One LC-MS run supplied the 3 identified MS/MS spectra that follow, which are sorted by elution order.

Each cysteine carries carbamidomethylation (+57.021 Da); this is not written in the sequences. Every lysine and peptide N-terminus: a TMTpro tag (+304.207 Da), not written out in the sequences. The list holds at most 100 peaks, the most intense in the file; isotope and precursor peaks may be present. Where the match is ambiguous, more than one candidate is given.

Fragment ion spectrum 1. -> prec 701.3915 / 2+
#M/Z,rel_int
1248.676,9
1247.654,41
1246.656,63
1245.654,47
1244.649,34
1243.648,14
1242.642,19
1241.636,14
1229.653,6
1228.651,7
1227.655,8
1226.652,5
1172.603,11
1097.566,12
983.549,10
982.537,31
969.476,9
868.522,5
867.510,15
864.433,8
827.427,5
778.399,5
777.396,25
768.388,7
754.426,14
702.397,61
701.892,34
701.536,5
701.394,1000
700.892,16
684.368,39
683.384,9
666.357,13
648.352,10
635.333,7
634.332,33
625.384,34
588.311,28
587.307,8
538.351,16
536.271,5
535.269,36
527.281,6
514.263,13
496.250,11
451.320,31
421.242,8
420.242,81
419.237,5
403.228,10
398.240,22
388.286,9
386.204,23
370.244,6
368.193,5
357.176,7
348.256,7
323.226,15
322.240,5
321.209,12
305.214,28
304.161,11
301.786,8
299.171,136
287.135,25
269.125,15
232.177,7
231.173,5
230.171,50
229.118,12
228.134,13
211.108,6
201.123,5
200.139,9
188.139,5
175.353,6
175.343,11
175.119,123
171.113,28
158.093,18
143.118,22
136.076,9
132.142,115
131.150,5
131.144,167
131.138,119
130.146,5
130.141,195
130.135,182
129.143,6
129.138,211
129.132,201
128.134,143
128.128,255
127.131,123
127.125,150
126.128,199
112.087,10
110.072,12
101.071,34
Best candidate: N(+0.98)DIESSK - 0.95
Peaks accounted for:
p^2+: 701.39
reporter: 128.13
reporter: 129.14
reporter: 129.13
reporter: 126.13
reporter: 130.14
reporter: 130.14
reporter: 131.14
reporter: 127.13
reporter: 128.13
reporter: 127.13
reporter: 131.14
reporter: 132.14
b1: 420.24
b2: 535.27
p^2+ iso1: 701.89
y3: 625.38
y1: 451.32
y6: 982.54
intact tag: 305.21
b4: 777.40
y2: 538.35
y5: 867.51
y4: 754.43
b3: 648.35
b1 iso1: 421.24
b5: 864.43
reporter: 129.14
b2 iso1: 536.27
b4 iso1: 778.40
reporter: 131.15
reporter: 130.15

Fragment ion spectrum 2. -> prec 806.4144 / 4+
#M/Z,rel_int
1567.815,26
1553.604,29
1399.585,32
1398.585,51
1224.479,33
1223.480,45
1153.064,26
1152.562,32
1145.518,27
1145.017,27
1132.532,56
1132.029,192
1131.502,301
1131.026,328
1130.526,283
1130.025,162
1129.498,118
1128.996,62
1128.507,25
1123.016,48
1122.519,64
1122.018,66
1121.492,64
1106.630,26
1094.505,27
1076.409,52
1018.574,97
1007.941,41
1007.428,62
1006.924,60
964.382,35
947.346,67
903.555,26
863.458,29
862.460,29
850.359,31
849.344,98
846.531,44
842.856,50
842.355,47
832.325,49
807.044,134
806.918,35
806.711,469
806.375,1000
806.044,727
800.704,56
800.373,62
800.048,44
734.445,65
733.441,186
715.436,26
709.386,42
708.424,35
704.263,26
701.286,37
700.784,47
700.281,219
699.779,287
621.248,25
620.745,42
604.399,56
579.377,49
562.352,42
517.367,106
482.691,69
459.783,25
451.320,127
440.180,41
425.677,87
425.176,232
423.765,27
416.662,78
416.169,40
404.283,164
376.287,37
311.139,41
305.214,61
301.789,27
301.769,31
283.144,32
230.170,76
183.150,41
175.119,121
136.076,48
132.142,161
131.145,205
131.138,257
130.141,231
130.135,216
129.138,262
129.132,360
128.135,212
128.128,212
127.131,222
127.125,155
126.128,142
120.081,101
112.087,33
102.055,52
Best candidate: FQEPSTVVGESHPMDVEEPLEQK at M+2 - 0.90
Peaks accounted for:
reporter: 129.13
reporter: 129.14
reporter: 131.14
reporter: 130.14
reporter: 127.13
reporter: 130.14
reporter: 128.13
reporter: 128.14
reporter: 131.15
reporter: 132.14
reporter: 127.13
reporter: 126.13
y1: 451.32
immonium F: 120.08
intact tag: 305.21
immonium E: 102.06
y2: 579.38
b3: 709.39
y2-NH3: 562.35
y3: 708.42
y5^2+: 459.78

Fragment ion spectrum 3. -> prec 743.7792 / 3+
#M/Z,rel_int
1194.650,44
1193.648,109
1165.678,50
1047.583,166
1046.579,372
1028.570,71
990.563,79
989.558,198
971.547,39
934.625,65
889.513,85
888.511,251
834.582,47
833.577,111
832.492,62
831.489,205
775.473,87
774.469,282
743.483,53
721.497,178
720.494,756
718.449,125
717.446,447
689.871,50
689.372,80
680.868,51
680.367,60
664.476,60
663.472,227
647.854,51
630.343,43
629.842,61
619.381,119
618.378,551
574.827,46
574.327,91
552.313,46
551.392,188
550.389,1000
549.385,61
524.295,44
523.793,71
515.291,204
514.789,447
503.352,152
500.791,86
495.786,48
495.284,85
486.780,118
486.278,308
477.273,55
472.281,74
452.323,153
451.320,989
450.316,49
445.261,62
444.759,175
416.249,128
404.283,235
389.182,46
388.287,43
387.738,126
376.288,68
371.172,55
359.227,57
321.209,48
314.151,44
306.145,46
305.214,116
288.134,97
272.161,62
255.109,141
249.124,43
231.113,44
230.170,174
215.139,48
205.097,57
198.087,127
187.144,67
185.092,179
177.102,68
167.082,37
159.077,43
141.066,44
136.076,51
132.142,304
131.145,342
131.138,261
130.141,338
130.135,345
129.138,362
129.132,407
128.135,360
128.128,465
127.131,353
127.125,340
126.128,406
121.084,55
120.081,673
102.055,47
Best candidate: VVDVGGGTGFTTLGIVK at M+1 - 0.99
Peaks accounted for:
y2: 550.39
y1: 451.32
y4: 720.49
immonium F: 120.08
b3: 618.38
reporter: 128.13
b4: 717.45
reporter: 129.13
reporter: 126.13
b9: 1046.58
reporter: 129.14
reporter: 128.14
reporter: 127.13
reporter: 130.14
reporter: 131.15
reporter: 127.13
reporter: 130.14
reporter: 132.14
b5: 774.47
reporter: 131.14
b7: 888.51
b1: 404.28
y3: 663.47
b6: 831.49
b8: 989.56
y2 iso1: 551.39
y4 iso1: 721.50
b9 iso1: 1047.58
y1 iso1: 452.32
b2: 503.35
b4 iso1: 718.45
b3 iso1: 619.38
intact tag: 305.21
y5: 833.58
b10: 1193.65
internal TGF-H2O: 288.13
b5 iso1: 775.47
b7 iso1: 889.51
b8 iso1: 990.56
b9-H2O: 1028.57
a1: 376.29
internal GF-CO: 177.10
internal TL-CO: 187.14
y6: 934.63
b6 iso1: 832.49
internal TLG: 272.16
y3 iso1: 664.48
internal GF: 205.10
immonium F iso1: 121.08
internal TL: 215.14
y5 iso1: 834.58
internal TGF: 306.15
b10 iso1: 1194.65
internal GT-H2O: 141.07
internal FT-H2O: 231.11
internal FT: 249.12
internal GT: 159.08
b8-H2O: 971.55

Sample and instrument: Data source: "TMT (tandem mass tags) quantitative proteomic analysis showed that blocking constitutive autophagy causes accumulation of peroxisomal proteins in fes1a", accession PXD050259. Sample from Arabidopsis thaliana. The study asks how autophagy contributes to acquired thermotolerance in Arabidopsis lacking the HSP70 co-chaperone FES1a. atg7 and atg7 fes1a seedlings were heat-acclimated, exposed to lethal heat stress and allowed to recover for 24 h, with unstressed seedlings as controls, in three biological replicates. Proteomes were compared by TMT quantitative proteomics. Sample details: material: seedlings; medium: MS solid medium. Digestion was done with trypsin. Fragmentation by HCD; spectra measured on Q Exactive HF.